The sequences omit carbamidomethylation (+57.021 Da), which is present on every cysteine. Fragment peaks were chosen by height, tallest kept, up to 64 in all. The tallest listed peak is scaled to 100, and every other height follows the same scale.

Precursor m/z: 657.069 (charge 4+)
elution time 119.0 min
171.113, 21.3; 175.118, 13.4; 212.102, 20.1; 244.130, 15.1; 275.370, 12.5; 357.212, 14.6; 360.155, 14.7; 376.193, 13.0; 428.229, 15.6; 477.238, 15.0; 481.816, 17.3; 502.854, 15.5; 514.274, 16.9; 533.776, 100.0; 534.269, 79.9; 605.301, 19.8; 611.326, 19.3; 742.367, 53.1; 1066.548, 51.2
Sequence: LGVSPM[Oxidation]RPEGQEFDPNLHEAVMR (high)
Modifications: oxidation on M6
Intensity explained: 64%
Order taken from the database: L1-G2, V3-S4, P5-D14, P15-N16, E19-M22
Ion assignments: 175.12 y1, 605.30 y5, 742.37 y6, 428.23 y7^2, 1066.55 y9, 533.78 y9^2, 171.11 b2, 357.21 b4, 212.10 internal PN, 244.13 internal GVS, 360.16 internal FDP

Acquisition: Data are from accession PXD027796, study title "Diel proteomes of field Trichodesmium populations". Field populations of the nitrogen-fixing cyanobacterium Trichodesmium were sampled over a diel cycle in the subtropical Atlantic to follow day-night oscillations of the proteome. Colonies were collected in biological triplicate at several time points, and the study asks how photosynthesis and nitrogen fixation can occur together during the day. Recorded for this sample: organism: Trichodesmium; material: colonies of mixed morphology; setting: open ocean surface, subtropical Atlantic; extract: SDS protein extract, tryptic digest. The digestion used trypsin. The instrument in this experiment was Q Exactive HF.